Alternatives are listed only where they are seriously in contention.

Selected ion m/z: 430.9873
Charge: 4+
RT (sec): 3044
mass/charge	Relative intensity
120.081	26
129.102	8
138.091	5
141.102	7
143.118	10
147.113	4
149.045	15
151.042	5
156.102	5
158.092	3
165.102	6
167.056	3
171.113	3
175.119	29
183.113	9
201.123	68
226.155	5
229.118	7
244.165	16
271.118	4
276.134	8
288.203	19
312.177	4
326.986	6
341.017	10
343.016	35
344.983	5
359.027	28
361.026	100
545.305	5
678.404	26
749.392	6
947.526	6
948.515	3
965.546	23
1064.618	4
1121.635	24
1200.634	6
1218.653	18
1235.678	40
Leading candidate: DLSGINGVMRPGIVHR - 0.99
PTMs: none | Chemical formula: C73H125N25O21S | Error: -0.1 ppm | Share of listed intensity explained: 43% | Cleavages seen: 8 of 15 | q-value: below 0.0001 | Source protein: Pseudouridine synthase (BG04_1177, A0A0B6AFP0) | Location: 121-136 | Residues the ladder does not order: D1-L2, S3-I5, M9-R10, P11-V14
What each peak is: 143.118 = internal-GI-CO, 158.092 = y(1)-NH3, 171.113 = internal-GI, 175.119 = y(1), 201.123 = a(2), 229.118 = b(2), 312.177 = y(2), 678.404 = y(6), 948.515 = y(8)-NH3, 965.546 = y(8), 1064.618 = y(9), 1121.635 = y(10), 1218.653 = y(11)-NH3, 1235.678 = y(11)

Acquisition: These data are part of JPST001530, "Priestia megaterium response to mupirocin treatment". The sample was taken from Priestia megaterium NBRC 15308 = ATCC 14581. Recorded for this sample: strain: NBRC 15308 (ATCC 14581). Protease for the digest: trypsin. Instrument for these spectra: Q Exactive.